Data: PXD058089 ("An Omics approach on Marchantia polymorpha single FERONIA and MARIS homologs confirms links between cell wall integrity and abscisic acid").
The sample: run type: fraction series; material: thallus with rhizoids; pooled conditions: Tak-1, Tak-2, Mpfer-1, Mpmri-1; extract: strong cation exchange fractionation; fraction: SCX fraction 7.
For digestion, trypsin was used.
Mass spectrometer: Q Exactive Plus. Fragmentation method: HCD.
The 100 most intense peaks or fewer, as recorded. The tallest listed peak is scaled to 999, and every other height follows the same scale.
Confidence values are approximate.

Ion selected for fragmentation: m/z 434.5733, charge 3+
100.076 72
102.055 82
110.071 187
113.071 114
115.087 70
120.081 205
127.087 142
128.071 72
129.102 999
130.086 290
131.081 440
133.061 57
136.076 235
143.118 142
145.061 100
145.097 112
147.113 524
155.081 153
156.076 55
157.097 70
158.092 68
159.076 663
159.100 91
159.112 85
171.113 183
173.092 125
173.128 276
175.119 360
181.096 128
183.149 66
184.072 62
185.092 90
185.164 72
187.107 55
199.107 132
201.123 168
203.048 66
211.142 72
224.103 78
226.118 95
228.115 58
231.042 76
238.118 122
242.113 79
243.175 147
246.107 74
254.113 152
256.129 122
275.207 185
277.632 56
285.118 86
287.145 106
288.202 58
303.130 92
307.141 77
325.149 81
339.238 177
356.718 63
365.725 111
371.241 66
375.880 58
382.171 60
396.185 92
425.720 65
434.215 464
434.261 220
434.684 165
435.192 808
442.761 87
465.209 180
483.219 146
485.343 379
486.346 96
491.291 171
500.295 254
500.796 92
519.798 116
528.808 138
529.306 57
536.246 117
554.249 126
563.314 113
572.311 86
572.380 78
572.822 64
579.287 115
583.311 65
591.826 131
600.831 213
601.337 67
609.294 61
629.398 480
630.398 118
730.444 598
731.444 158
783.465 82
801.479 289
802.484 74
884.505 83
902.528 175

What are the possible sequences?
1) TGSGPTATGSPLKK (confidence 0.99)

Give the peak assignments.
internal-GP-CO at 127.087; y1-H2O at 129.102; y1-NH3 at 130.086; a2 at 131.081; internal-GS at 145.061; internal-TA-CO at 145.097; y1 at 147.113; internal-GP at 155.081; internal-SP-CO at 157.097; b2 at 159.076; internal-PT-CO at 171.113; internal-TA at 173.092; internal-PT-H2O at 181.096; internal-PL-CO at 183.149; internal-SP at 185.092; internal-PT at 199.107; internal-PL at 211.142; internal-SGP-H2O at 224.103; internal-GPT-H2O at 238.118; internal-SGP at 242.113; y4^2 at 243.175; b3 at 246.107; internal-GPT at 256.129; y2 at 275.207; b4-H2O at 285.118; b4 at 303.130; internal-PLK at 339.238; y7-H2O^2 at 356.718; y7^2 at 365.725; b5-H2O at 382.171; y9-H2O^2 at 442.761; b6-H2O at 483.219; y4 at 485.343; y4 M+1 at 486.346; y10-H2O^2 at 491.291; y10^2 at 500.295; y10^2 M+1 at 500.796; y11-H2O^2 at 519.798; y11^2 at 528.808; y11^2 M+1 at 529.306; y12-H2O^2 at 563.314; y5 at 572.380; y13-H2O^2 at 591.826; y13^2 at 600.831; y13^2 M+1 at 601.337; y6 at 629.398; y6 M+1 at 630.398; y7 at 730.444; y7 M+1 at 731.444; y8-H2O at 783.465; y8 at 801.479; y8 M+1 at 802.484; y9 at 902.528

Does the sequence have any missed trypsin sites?
1, C-terminal to K13.

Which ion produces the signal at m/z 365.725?
The ion observed at m/z 365.725 is y7^2. It represents the last 7 residues (TGSPLKK), charge 2+.